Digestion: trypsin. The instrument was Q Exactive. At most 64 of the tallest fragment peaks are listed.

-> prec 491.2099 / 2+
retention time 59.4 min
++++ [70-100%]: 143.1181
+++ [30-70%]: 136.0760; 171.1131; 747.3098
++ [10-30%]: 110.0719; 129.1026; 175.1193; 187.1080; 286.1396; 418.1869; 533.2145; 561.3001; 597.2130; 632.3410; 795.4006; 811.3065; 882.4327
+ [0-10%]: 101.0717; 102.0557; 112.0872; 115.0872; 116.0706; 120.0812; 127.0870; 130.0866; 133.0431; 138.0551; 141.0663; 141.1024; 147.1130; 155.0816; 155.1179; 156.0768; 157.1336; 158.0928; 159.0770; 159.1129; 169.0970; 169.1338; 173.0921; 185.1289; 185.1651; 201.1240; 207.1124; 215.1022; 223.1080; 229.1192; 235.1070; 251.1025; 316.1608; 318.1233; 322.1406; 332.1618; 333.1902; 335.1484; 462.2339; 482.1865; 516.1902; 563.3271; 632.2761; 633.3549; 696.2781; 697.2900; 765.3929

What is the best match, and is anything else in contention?
GLDVDM(+15.99)C(+57.02)R - 0.99

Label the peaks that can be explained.
112.0872 imm(R-NH3) | 133.0431 imm(C(cam)) | 143.1181 a2 | 158.0928 y1-NH3 | 171.1131 b2 | 175.1193 y1 | 286.1396 b3 | 318.1233 y2-NH3 | 335.1484 y2 | 418.1869 y3-CH4SO | 482.1865 y3 | 533.2145 y4-CH4SO | 597.2130 y4 | 696.2781 y5 | 747.3098 y6-CH4SO | 811.3065 y6

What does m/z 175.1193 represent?
The peak at m/z 175.1193 is assigned to y1, which represents the last residue (R), charge 1+.

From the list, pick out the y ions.
y1, y2, y3, y4, y5 and y6.

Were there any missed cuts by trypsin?
None were missed.

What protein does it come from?
General L-amino acid-binding periplasmic protein AapJ (aapJ_2, A0ABR4RI95), residues 57 to 64.